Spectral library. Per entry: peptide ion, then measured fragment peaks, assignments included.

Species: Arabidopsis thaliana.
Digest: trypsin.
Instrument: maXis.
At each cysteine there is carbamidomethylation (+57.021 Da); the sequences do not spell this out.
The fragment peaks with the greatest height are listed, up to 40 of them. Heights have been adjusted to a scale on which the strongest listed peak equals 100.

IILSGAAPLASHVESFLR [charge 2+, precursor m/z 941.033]
227.176=6.9 b2+,243.133=7.9
312.155=22.0,330.165=19.1
383.227=9.3,400.218=8.7
401.239=11.6,411.223=35.7
427.290=5.7 b4+,429.233=15.4
434.235=7.1,442.265=10.5
495.292=5.9,505.271=9.8 y4-NH3+
513.302=27.7,555.347=11.6 b6+
598.389=8.9 a7+,608.372=8.6 b7-H2O+
626.385=35.6 b7+,628.341=6.2 y11++
651.343=5.6 y5+,663.861=8.4 y12++
727.333=62.4,727.893=5.4 y14++
771.407=13.5 y15++,804.419=7.6
827.947=22.1 y16++,887.473=5.6 y7+
932.025=8.6 prec-H2O++,944.489=9.1
967.482=12.4,974.499=11.5 y8+
1045.538=5.9 y9+,1096.531=9.2
1255.679=93.2 y11+,1326.716=18.4 y12+
1453.659=100.0,1454.779=8.1 y14+
1541.806=10.6 y15+,1654.886=8.0 y16+
Probability: 99%

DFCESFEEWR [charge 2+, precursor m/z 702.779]
225.120=14.6,235.109=32.7 a2+
330.141=20.2,331.122=33.5
361.199=17.5 y2+,410.274=21.1
426.165=20.1,429.247=12.9
466.340=13.9,490.289=15.1
539.247=17.1,557.340=25.9
576.814=13.4,593.411=18.7
619.284=20.4 y4+,621.407=53.7
633.335=35.9,662.361=14.8
675.351=18.3,684.359=13.6
707.338=26.2,714.928=15.1
720.404=15.4,758.412=22.5
766.352=29.2 y5+,832.496=11.8
835.433=59.0,853.383=63.7 y6+
920.520=13.5,932.485=22.3
948.520=100.0,964.411=11.6 y7-H2O+
982.426=50.5 y7+,1047.556=11.6
1061.602=64.7,1062.567=12.0
1077.528=13.9,1142.455=40.6 y8+
1175.651=25.6,1201.687=12.3
Probability: 99%